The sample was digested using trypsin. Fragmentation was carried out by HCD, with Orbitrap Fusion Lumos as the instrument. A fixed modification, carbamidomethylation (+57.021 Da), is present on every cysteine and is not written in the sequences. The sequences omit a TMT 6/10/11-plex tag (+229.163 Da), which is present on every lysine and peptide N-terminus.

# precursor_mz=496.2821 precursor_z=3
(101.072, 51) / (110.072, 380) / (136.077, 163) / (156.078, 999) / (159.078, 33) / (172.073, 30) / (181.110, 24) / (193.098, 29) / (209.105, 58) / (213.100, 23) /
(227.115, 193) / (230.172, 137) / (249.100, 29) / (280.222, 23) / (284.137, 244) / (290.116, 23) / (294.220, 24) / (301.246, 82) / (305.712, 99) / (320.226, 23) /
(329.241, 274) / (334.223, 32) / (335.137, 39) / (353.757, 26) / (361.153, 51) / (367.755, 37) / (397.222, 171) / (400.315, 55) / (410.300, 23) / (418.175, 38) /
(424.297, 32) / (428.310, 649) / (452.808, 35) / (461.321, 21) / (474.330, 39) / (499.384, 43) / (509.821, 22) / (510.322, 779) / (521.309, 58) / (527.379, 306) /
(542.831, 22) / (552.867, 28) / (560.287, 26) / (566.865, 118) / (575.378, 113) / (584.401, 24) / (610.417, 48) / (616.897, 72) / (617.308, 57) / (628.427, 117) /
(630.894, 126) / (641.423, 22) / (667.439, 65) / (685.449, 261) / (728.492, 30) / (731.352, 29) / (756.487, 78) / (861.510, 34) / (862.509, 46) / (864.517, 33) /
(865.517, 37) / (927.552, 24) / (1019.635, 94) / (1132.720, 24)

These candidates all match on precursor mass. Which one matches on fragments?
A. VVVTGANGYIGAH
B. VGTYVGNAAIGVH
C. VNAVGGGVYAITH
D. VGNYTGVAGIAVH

Answer: A
In terms of matched b and y ions, the counts are 14 for A, 2 for B, 2 for C and 2 for D.

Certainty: 0.99
Annotated peaks: [(156.078, "y1"), (227.115, "y2"), (284.137, "y3"), (397.222, "y4"), (560.287, "y5"), (617.308, "y6"), (731.352, "y7"), (329.241, "b1"), (428.310, "b2"), (527.379, "b3"), (628.427, "b4"), (685.449, "b5"), (756.487, "b6"), (927.552, "b8"), (209.105, "y2-18"), (410.300, "b2-18"), (610.417, "b4-18"), (667.439, "b5-18"), (301.246, "a1"), (400.315, "a2"), (499.384, "a3"), (728.492, "a6"), (159.078, "internal-TG"), (172.073, "internal-NG"), (335.137, "internal-NGY"), (110.072, "immonium H"), (136.077, "immonium Y"), (230.172, "tag ion")]